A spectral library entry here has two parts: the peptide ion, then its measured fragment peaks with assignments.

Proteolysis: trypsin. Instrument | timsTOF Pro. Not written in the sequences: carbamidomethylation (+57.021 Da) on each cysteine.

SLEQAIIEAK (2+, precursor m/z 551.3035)
311.130 11
347.187 19 y_3+
376.185 8
379.196 18
381.252 13
391.712 9
399.180 7
426.277 12
442.223 13
460.277 29 y_4+
484.238 10
499.245 9
501.652 9
510.259 12
514.758 12
527.315 11
529.262 8 b_5+
530.805 10
555.313 11
573.353 46 y_5+
608.332 10
626.353 7
644.397 28 y_6+
687.396 7
737.385 7
739.403 7
755.437 13 b_7+
770.337 8
772.448 67 y_7+
774.449 10
782.430 9
784.348 7
787.425 20
799.418 12
872.398 7
884.486 11 b_8+
901.490 100 y_8+
1002.538 8
1014.592 17 y_9+
1808.022 12
Probability correct: 0.99

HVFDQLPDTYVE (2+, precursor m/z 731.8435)
300.156 30
499.228 13 b_4+
510.249 21
518.253 15 b_9-H2O++
527.250 34 b_9++
529.270 19
576.264 13 PDTYV internal
609.276 13 b_5-H2O+
609.322 45
627.282 55 b_5+
712.369 22
723.312 28 y_6+
724.328 14
740.371 100 b_6+
740.388 26
903.524 12
933.492 36
933.501 18
933.527 14
934.503 81
952.457 17 b_8+
1016.561 12
1035.483 40 b_9-H2O+
1048.517 12
1048.535 11
1049.524 72
1052.530 22
1053.476 19
1054.501 42
1162.601 24
1170.542 16
1172.570 16
1198.541 23 b_10-H2O+
1216.559 27 b_10+
1260.630 51
1261.646 54
1261.674 88
1444.624 17
1462.778 15
1873.913 14
Probability correct: 0.99

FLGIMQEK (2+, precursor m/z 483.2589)
258.125 4
276.163 11
312.749 4
314.767 5
345.970 4
359.157 4
377.790 4
379.786 13
383.192 8
387.185 11 y_3-NH3+
387.805 5
395.704 4
400.205 4
404.213 8 y_3+
407.760 4
409.724 6 y_7++
411.183 5
458.248 7
467.327 14
476.240 8
478.261 5
487.295 6
500.214 7
502.228 6 IMQE internal
511.258 5
518.213 7
531.266 14
535.253 17 y_4+
559.258 15
628.630 4
648.329 14 y_5+
655.313 6
660.314 5
673.353 5
688.332 6 y_6-NH3+
705.353 100 y_6+
706.645 9
773.466 5
818.439 15 y_7+
853.444 4
Probability correct: 0.99